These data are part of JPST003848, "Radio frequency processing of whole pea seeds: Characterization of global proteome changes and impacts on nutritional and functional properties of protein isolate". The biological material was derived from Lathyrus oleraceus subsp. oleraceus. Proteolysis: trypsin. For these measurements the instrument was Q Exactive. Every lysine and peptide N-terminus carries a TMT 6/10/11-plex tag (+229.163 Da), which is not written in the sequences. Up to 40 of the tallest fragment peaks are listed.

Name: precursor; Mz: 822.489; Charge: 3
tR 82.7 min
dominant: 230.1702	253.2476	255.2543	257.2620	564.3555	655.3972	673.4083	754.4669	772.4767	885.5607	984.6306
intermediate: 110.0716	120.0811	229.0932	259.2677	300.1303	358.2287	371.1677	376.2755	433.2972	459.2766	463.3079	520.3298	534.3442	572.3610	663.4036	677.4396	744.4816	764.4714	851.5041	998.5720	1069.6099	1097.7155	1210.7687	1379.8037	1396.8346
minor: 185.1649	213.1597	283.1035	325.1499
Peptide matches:
#1 QTITVLVLNNAAFSSITSK (prob. 99%)
Modifications: only the fixed ones | Elemental formula: C105[13C]8H191N25[15N]2O33 | Monoisotopic mass: 2464.4307 Da | Backbone bonds with an ion: 16 of 18 | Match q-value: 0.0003 | Protein match: Fasciclin-like arabinogalactan protein 10 (KIW84_033783, A0A9D4XWT6) | Protein positions: 56-74 | Protein's organism: Pisum sativum | Order not fixed by the main ion series: N9-A11
Peak annotations:
- immonium F, 120.0811
- internal VL-28, 185.1649
- internal VL, 213.1597
- internal NN, 229.0932
- whole tag, 230.1702
- internal NNA, 300.1303
- b1, 358.2287
- internal NNAA, 371.1677
- y1, 376.2755
- b2, 459.2766
- y2, 463.3079
- y3, 564.3555
- b3, 572.3610
- b4-18, 655.3972
- b4, 673.4083
- y4, 677.4396
- a5, 744.4816
- b5-18, 754.4669
- y5, 764.4714
- b5, 772.4767
- y6, 851.5041
- b6, 885.5607
- b7, 984.6306
- y7, 998.5720
- y8, 1069.6099
- b8, 1097.7155
- b11-17, 1379.8037
- b11, 1396.8346